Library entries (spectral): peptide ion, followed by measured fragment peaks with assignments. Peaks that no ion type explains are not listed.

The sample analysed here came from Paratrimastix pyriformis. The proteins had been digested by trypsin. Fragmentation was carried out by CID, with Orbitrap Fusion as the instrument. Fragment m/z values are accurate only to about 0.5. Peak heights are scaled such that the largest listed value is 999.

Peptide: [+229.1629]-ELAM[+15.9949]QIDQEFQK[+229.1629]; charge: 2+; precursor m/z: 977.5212
> 376.29   131 = y1+
> 472.32   126 = b2+
> 504.32   103 = y2+
> 543.35   103 = b3+
> 651.41   169 = y3+
> 780.49   64 = y4+
> 908.57   446 = y5+
> 913.51   999 = b6-H2O+
> 931.57   92 = b6+
> 1023.64   273 = y6+
> 1046.59   318 = b7+
> 1136.58   99 = y7+
> 1137.43   81 = y7+ M+1
> 1174.65   108 = b8+
> 1303.80   120 = b9+
Estimated confidence: almost certain, 99%

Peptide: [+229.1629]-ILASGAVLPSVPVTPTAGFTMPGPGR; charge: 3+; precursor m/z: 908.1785
> 371.94   76 = b6++
> 483.18   602 = y5+
> 594.78   93 = y12++
> 614.30   190 = y6+
> 619.49   352 = b11++
> 645.19   91 = y13++
> 671.46   112 = b5+
> 715.30   102 = y7+
> 742.48   271 = b6+
> 743.74   906 = y15++
> 768.00   113 = b14++
> 841.58   469 = b7+
> 842.62   211 = b7+ M+1
> 876.13   98 = y18-H2O++
> 885.12   472 = y18++
> 919.56   93 = y9+
> 954.67   999 = b8+
> 955.67   570 = b8+ M+1
> 1055.26   120 = y22++ or b20++
> 1112.03   361 = b21-H2O++
> 1120.97   221 = b21++
> 1188.77   398 = y12+
> 1189.60   222 = y12+ M+1
> 1219.88   157 = b11-H2O+
> 1237.94   730 = b11+
> 1238.90   514 = b11+ M+1
> 1289.80   91 = y13+
> 1485.94   813 = y15+
Estimated confidence: almost certain, 99%

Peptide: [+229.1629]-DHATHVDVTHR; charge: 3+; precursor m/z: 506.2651
> 175.16   188 = y1+
> 327.62   187 = b4++
> 345.29   356 = b1+
> 396.45   457 = b5++
> 432.22   370 = y7++
> 445.85   212 = b6++
> 500.40   999 = precursor-H2O+++
> 512.37   98 = y4+
> 525.24   121 = a3+
> 552.94   242 = b8++
> 586.84   232 = y10++
> 603.69   150 = b9++
> 627.38   881 = y5+
> 628.42   154 = y5+ M+1
> 654.24   297 = b4+
> 655.42   96 = b4+ M+1
> 671.99   102 = b10++
> 726.31   625 = y6+
> 727.46   124 = y6+ M+1
> 863.59   96 = y7+
Estimated confidence: almost certain, 99%

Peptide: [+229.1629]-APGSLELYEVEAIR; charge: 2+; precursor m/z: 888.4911
> 273.23   57 = a1+
> 301.27   152 = b1+
> 359.30   61 = y3+
> 488.43   47 = y4+
> 587.33   114 = y5+
> 716.40   60 = y6+
> 738.44   136 = y13++
> 784.45   127 = b6+
> 897.54   52 = b7+
> 992.66   145 = y8+
> 1060.57   66 = b8+
> 1121.70   78 = y9+
> 1189.78   116 = b9+
> 1234.82   42 = y10+
> 1288.97   72 = b10+
> 1321.90   34 = y11+
> 1378.86   54 = y12+
> 1418.02   108 = b11+
> 1475.98   999 = y13+
> 1488.93   42 = b12+
> 1601.95   46 = b13+
Estimated confidence: almost certain, 99%

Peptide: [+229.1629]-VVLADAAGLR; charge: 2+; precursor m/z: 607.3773
> 301.32   75 = a1+
> 329.35   217 = b1+
> 345.21   29 = y3+
> 399.24   33 = y4-NH3+
> 428.33   149 = b2+
> 487.32   999 = y5+
> 488.46   48 = y5+ M+1
> 541.40   135 = b3+
> 542.37   39 = b3+ M+1
> 598.64   242 = precursor-H2O++
> 612.56   35 = b4+
> 673.20   81 = y7+
> 727.41   870 = b5+
> 728.39   36 = b5+ M+1
> 786.47   187 = y8+
> 869.54   99 = b7+
> 885.56   398 = y9+
> 926.52   112 = b8+
> 1039.66   49 = b9+
Estimated confidence: almost certain, 99%